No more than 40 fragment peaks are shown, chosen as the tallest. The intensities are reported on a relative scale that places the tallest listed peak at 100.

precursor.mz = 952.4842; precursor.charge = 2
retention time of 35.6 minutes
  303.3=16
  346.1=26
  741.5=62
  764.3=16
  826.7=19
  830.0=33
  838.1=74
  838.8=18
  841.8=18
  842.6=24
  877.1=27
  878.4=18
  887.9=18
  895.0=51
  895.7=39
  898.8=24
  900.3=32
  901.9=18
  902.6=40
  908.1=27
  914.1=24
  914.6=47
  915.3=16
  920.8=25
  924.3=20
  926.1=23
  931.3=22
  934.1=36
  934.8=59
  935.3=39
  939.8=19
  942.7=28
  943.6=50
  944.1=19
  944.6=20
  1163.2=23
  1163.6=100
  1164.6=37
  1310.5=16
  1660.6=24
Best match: KRLEVDYGLSGPNEGNR
Match confidence: 90%
Elemental formula: C80H130N26O28
Theoretical neutral mass: 1902.9548 Da
Bond coverage: 3 of 16
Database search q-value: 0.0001
Precursor neutral mass: 1902.954 Da
Labelled peaks: 346.1: y3, 741.5: b6, 830.0: y8, 1163.6: y11, 1164.6: y11 isotope

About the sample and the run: Taxon: Arabidopsis thaliana. Seedlings grown 12 days on Cu-sufficient or Cu-deficient plates; TST-AGO1 complexes purified on Strep-Tactin XT; short SDS-PAGE, in-gel trypsin digestion, C18 desalting; nanoLC C18 60 min gradient, Orbitrap Fusion positive DDA Top50 with CID ion-trap MS/MS. Peptides were generated by digestion with trypsin. Mass spectrometer: Orbitrap Fusion. Fragmentation method: CID. Fragment m/z values are accurate only to about 0.5.